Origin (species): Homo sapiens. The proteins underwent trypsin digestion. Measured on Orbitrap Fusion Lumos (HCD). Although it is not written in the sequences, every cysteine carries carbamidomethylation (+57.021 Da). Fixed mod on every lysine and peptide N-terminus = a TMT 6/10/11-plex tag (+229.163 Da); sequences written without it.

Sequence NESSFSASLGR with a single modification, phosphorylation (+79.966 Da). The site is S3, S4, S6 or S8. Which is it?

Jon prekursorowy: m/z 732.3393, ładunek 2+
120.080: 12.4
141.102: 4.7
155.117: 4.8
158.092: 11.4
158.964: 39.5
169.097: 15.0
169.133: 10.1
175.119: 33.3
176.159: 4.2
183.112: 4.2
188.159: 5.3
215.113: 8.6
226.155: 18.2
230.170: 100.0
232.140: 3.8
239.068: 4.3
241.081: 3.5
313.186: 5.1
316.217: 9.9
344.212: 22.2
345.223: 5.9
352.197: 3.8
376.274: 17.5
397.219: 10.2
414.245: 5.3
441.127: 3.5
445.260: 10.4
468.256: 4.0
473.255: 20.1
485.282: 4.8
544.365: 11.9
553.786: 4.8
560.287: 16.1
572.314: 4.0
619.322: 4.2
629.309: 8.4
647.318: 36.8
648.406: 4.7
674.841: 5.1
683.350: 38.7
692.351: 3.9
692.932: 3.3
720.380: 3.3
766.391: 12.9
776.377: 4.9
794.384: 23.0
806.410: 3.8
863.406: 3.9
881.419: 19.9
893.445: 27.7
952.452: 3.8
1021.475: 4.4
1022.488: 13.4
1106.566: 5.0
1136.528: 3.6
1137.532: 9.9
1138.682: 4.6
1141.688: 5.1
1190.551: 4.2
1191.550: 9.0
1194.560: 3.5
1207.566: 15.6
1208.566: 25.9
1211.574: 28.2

Agreement with b6 at 881.419 and b7 at 952.452 is found for S8 but not for S6. Supporting ion data: b4 at 647.318, b5 at 794.384 and b6 at 881.419. Fit: S8, not S4. The assignment to S8 agrees with b4 at 647.318, b5 at 794.384 and b6 at 881.419, while the assignment to S3 does not. The site is S8, and the peptide is written NESSFSAS[+79.9663]LGR.

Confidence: 99%
Ions assigned:
* 230.170 = whole tag
* 683.350 = parent-H3PO4++
* 647.318 = b4
* 175.119 = y1
* 893.445 = y9-H3PO4
* 794.384 = b5
* 344.212 = b1
* 473.255 = b2
* 881.419 = b6
* 560.287 = b3
* 1022.488 = y10-H3PO4
* 766.391 = a5
* 120.080 = Imm-F
* 158.092 = y1-NH3
* 445.260 = a2
* 316.217 = a1
* 215.113 = y2-NH3
* 629.309 = b4-H2O
* 345.223 = y3
* 414.245 = y4-H3PO4
* 776.377 = b5-H2O
* 485.282 = y5-H3PO4
* 1021.475 = b8-H3PO4
* 619.322 = a4
* 572.314 = y6-H3PO4
* 863.406 = b6-H2O
* 952.452 = b7
* 806.410 = y8-H3PO4
* 232.140 = y2